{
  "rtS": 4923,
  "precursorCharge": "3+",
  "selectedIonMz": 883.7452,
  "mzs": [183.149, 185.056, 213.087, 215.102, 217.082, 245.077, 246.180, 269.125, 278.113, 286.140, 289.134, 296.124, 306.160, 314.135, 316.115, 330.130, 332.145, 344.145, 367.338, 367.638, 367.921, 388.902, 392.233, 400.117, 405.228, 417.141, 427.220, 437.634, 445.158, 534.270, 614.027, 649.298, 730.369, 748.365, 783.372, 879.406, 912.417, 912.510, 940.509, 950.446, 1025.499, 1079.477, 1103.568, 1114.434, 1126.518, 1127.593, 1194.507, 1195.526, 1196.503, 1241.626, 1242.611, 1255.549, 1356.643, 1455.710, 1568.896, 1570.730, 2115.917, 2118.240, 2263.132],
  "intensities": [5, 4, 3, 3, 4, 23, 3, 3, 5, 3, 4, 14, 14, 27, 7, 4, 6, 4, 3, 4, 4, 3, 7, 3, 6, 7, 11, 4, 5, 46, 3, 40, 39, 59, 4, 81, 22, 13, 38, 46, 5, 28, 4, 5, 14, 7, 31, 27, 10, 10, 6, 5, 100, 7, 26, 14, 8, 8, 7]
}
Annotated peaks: y2 +MR 306.160, y3 +V 405.228, y4 +E 534.270, y5 +D 649.298, y6 +V 748.365, y7 +M 879.406, y8 +A 950.446, y9 +E 1079.477, y10 +D 1194.507, b3 +(+42.01)-TST 332.145, b6 +IER 730.369, b8 +PI 940.509, b10 +WD 1241.626, b11 +D 1356.643, b12 +V 1455.710, b13 +D 1570.730, y2-17 289.134, b2-18 213.087, b3-18 314.135, b4-18 427.220, a8 912.510, int. DV 215.102, int. DE-28 217.082, int. DE 245.077, int. DEA 316.115, int. DDV 330.130, int. VDE 344.145, int. WDD 417.141, int. DDVD 445.158
Peptide call: (+42.01)-TSTIERPIWDDVDEAMVDEVMR (0.99)
Precursor mass error: +1.5 ppm
Intensity explained: 75%
Bond coverage: 14 of 21
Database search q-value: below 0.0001
Source protein: 26S protease regulatory subunit 6a, putative (G4M0R9)
Residues: 2-23
Observed mass: 2648.214 Da

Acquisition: The specimen is from Schistosoma mansoni. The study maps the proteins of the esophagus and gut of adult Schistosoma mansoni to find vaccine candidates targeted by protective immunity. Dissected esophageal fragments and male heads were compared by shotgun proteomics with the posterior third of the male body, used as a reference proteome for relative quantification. The sample: material: esophageal fragment; time: adult, 45 days after mouse infection. Peptides were generated by digestion with trypsin.